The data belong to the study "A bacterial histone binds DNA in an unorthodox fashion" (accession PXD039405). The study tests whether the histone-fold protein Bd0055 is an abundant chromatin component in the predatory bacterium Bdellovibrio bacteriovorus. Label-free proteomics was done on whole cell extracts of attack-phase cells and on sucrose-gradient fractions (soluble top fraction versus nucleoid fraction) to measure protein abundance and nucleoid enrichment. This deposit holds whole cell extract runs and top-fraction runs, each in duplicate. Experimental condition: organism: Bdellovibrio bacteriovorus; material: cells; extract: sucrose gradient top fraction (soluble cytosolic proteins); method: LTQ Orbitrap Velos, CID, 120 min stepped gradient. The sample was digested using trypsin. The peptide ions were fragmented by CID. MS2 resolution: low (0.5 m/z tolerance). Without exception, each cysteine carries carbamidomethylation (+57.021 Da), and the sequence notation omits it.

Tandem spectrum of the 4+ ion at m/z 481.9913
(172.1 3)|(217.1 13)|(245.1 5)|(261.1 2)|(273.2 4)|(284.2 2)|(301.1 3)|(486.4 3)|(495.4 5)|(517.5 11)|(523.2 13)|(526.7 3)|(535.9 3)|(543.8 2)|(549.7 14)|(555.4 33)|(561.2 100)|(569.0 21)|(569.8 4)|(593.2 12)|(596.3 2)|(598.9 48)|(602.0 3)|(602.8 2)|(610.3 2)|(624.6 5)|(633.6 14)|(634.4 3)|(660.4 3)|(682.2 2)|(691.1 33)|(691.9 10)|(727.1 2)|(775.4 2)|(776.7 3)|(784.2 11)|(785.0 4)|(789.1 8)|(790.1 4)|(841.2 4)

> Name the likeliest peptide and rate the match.
MINWDEFEHIHVINK
Confidence: 0.99

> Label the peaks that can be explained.
217.1 is a2 | 245.1 is b2 | 261.1 is y2 | 495.4 is y8 2+ | 523.2 is y12 3+ | 561.2 is y13 3+ | 569.0 is y9 2+ | 598.9 is y14 3+ | 602.0 is b9 2+ | 610.3 is y5 | 633.6 is y10 2+ | 660.4 is b5 | 691.1 is y11 2+ | 776.7 is b12 2+ | 784.2 is y12 2+ | 789.1 is b6 | 790.1 is b6 M+1 | 841.2 is y13 2+

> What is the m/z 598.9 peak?
The ion observed at m/z 598.9 is y14 3+. It represents the last 14 residues (INWDEFEHIHVINK), charge 3+.

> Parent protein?
Nitrogen fixation protein NifA (AZI86_05865, A0A150WQ67, Bdellovibrio bacteriovorus), residues 1 to 15; number of other genes with the same peptide: 3.